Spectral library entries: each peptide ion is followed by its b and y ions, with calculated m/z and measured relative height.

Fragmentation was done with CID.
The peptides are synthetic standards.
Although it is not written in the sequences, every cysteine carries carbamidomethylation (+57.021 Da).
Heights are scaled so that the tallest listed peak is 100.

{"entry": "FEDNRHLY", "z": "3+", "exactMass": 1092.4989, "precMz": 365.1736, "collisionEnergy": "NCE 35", "mz_values": [182.081,277.118,295.165,331.648,351.688,392.145,400.178,409.201,432.224,456.720,473.723,506.188,588.325,662.289,702.368,799.348,817.395], "intensity_values": [22,17,11,1,100,33,16,56,1,30,72,1,1,1,1,3,1], "annotation": ["y1","b2","y2","b5++","y5++","b3","b6++","y6++","y3","b7++","y7++","b4","y4","b5","y5","b6","y6"]}

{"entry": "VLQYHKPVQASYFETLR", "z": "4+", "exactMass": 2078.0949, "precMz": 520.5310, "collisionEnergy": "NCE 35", "mz_values": [175.119,195.129,213.160,257.150,259.650,288.203,289.501,321.174,322.524,341.218,365.210,385.221,388.889,389.251,414.716,433.748,458.232,480.261,483.282,493.751,504.282,521.277,547.311,582.830,607.314,622.988,626.346,635.668,641.341,655.841,660.683,665.362,707.878,719.888,769.436,781.412,788.418,828.425,845.933,866.488,869.949,896.457,915.457,965.557,986.494,990.521,1093.615,1114.553], "intensity_values": [5,2,2,1,3,6,1,1,1,1,1,1,1,43,4,1,1,1,2,1,1,1,1,3,1,1,19,1,1,1,1,14,100,1,1,36,1,3,9,1,1,1,1,1,1,1,1,1], "annotation": ["y1","y3++","b2","b6+++","y4++","y2","b7+++","b5++","b8+++","b3","b9+++","b6++","b10+++","y3","y6++","b7++","y7++","y12+++","b8++","y8++","b4","b13+++","b9++","b10++","y10++","y15+++","b11++","b16+++","b5","y11++","y16+++","y5","b12++","y12++","b6","b13++","y13++","y6","b14++","b7","y14++","b15++","y7","b8","y8","y16++","b9","y9"]}

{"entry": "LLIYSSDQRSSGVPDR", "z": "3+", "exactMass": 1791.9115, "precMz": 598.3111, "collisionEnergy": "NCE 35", "mz_values": [175.119,194.103,227.175,290.146,340.259,359.180,387.199,437.230,486.267,501.260,503.323,538.790,543.289,558.773,582.306,590.355,602.289,625.822,630.321,645.805,654.333,677.387,703.867,717.353,727.337,752.394,783.879,792.414,840.421,873.454,920.472,1001.512,1076.573,1116.539,1307.659,1406.727], "intensity_values": [1,1,11,1,5,1,3,1,1,10,4,2,3,4,3,3,1,2,1,31,2,1,5,2,70,1,100,3,4,1,1,1,1,1,1,1], "annotation": ["y1","y3++","b2","y2","b3","y7++","y3","y8++","y4","y9++","b4","b9++","y5","y10++","b10++","b5","y11++","b11++","y6","y12++","b12++","b6","b13++","y7","y13++","b14++","y14++","b7","y15++","y8","b8","y9","b9","y10","b12","b13"]}

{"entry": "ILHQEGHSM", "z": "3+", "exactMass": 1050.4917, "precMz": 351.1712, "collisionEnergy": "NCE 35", "mz_values": [150.058,182.621,216.089,227.175,237.090,246.650,311.171,339.682,364.234,374.149,408.212,413.169,431.171,451.728,469.711,492.293,560.213,621.336,678.357,688.272], "intensity_values": [2,1,1,3,5,1,2,1,6,1,11,37,3,9,100,1,1,1,1,2], "annotation": ["y1","b3++","y4++","b2","y2","b4++","b5++","b6++","b3","y3","b7++","y7++","y4","b8++","y8++","b4","y5","b5","b6","y6"]}

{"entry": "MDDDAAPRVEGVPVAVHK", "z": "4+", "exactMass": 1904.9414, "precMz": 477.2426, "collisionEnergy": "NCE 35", "mz_values": [147.113,152.097,185.120,192.124,217.471,227.642,247.075,250.494,269.501,277.176,284.172,312.515,325.703,345.538,362.102,375.237,383.240,397.572,429.923,453.602,454.277,468.269,477.129,486.216,517.803,548.166,553.346,553.965,579.248,587.286,595.854,619.203,628.782,644.380,650.398,677.309,679.899,716.256,726.843,749.467,762.362,772.931,806.488,830.444,872.357,880.425,935.531,971.425,1157.489,1256.558], "intensity_values": [3,1,4,1,2,3,9,1,1,4,3,2,77,3,10,4,8,7,10,5,36,100,1,6,5,12,16,54,45,14,9,8,40,31,48,39,22,2,4,2,1,13,5,1,1,1,1,1,3,1], "annotation": ["y1","y4+++","y5+++","y3++","y6+++","y4++","b2","y7+++","y8+++","y5++","y2","y9+++","y6++","y10+++","b3","y7++","y3","y11+++","y12+++","y13+++","y4","y9++","b4","b9++","y10++","b5","y5","y16+++","b11++","b17+++","y11++","b6","b12++","y12++","y6","b13++","y13++","b7","b14++","y7","b15++","y15++","y8","y16++","b8","b17++","y9","b9","b11","b12"]}

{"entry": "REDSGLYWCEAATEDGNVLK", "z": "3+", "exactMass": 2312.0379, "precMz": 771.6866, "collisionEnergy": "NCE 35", "mz_values": [260.197,273.119,286.151,323.182,359.265,401.178,411.193,438.227,473.308,488.210,504.233,509.264,530.330,545.231,573.786,584.248,645.357,648.769,653.801,658.315,684.288,719.806,746.840,774.399,821.379,828.372,834.852,875.447,892.365,913.425,920.876,946.484,977.897,1007.458,1014.454,1017.521,1027.431,1083.974,1146.564,1167.489,1296.531,1306.594,1367.568,1438.606,1492.674,1539.653,1668.696,1783.723], "intensity_values": [12,1,5,2,8,5,2,4,7,4,9,5,21,7,5,11,42,37,12,47,74,91,21,1,36,11,17,64,29,7,15,37,18,22,34,23,100,94,7,8,8,2,7,3,1,1,1,1], "annotation": ["y2","b5++","b2","y6++","y3","b3","b7++","y8++","y4","b4","b8++","y10++","y5","b5","y11++","b9++","y6","b10++","y12++","b6","b11++","b12++","y13++","y7","b7","y14++","b14++","y8","b15++","y16++","b16++","y9","b17++","b8","y18++","y10","b18++","b19++","y11","b9","b10","y12","b11","b12","y13","b13","b14","b15"]}

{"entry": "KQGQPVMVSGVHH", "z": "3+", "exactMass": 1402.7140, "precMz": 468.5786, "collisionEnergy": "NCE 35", "mz_values": [156.077,196.606,221.624,225.116,257.161,268.632,270.150,293.136,314.182,318.167,319.685,383.687,385.205,392.204,433.221,434.739,442.241,449.226,478.255,481.747,506.766,536.258,539.294,545.777,556.300,574.287,624.830,635.326,638.317,638.362,766.366,769.403,865.435,868.471,955.503,962.488,1012.524,1111.593], "intensity_values": [6,1,1,2,1,13,17,3,3,22,32,23,31,18,2,22,43,45,6,9,3,100,5,2,2,4,27,64,91,91,74,24,1,6,1,2,1,1], "annotation": ["y1","y3++","b4++","y4++","b2","y5++","b5++","y2","b3","y6++","b6++","y7++","b7++","y3","y8++","b8++","b4","y4","b9++","y9++","b10++","y5","b5","y10++","b11++","y11++","b12++","y6","y12++","b6","y7","b7","y8","b8","b9","y9","b10","b11"]}

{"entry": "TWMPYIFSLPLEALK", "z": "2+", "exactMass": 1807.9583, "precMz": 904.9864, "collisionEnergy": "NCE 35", "mz_values": [260.197,288.134,331.234,392.252,419.175,460.277,509.303,516.228,573.361,647.376,670.413,679.291,695.903,761.423,783.497,792.375,870.529,939.443,1017.598,1026.475,1130.682,1139.559,1236.612,1293.745,1349.696,1390.798,1478.739,1521.839,1549.776,1662.860], "intensity_values": [2,22,2,3,12,1,1,1,1,1,28,3,43,38,13,23,19,8,49,6,10,8,1,2,2,100,1,12,2,3], "annotation": ["y2","b2","y3","y7++","b3","y4","y9++","b4","y5","y11++","y6","b5","y12++","y13++","y7","b6","y8","b7","y9","b8","y10","b9","b10","y11","b11","y12","b12","y13","b13","b14"]}

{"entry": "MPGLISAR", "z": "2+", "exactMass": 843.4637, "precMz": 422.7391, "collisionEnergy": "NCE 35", "mz_values": [175.119,223.640,229.101,246.156,280.182,286.122,308.692,333.188,357.219,399.206,446.272,512.290,559.356,599.322,616.378,670.359,713.430], "intensity_values": [1,1,6,1,1,3,1,14,100,18,33,7,5,1,35,1,47], "annotation": ["y1","y4++","b2","y2","y5++","b3","y6++","y3","y7++","b4","y4","b5","y5","b6","y6","b7","y7"]}

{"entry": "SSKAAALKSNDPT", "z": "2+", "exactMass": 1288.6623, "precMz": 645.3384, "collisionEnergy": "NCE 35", "mz_values": [217.118,258.642,303.166,315.184,331.161,332.145,374.203,379.232,423.222,445.241,446.188,479.769,494.259,516.278,533.220,537.283,558.306,585.809,601.822,629.362,661.315,757.457,774.399,844.489,845.436,916.473,958.532,987.511,1073.559,1115.605], "intensity_values": [32,1,4,1,1,4,12,1,1,16,3,3,1,15,5,31,23,6,3,33,26,15,24,2,33,35,6,32,100,1], "annotation": ["y2","b6++","b3","b7++","y6++","y3","b4","b8++","y8++","b5","y4","b10++","y10++","b6","y5","b11++","y11++","b12++","y12++","b7","y6","b8","y7","b9","y8","y9","b10","y10","b11","y11"]}

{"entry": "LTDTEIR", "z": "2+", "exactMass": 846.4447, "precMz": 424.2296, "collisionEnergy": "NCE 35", "mz_values": [175.119,215.139,288.203,317.164,330.166,367.688,417.246,431.214,518.293,560.256,633.320,673.340,734.368], "intensity_values": [2,31,10,1,4,1,5,1,11,4,100,2,15], "annotation": ["y1","b2","y2","y5++","b3","y6++","y3","b4","y4","b5","y5","b6","y6"]}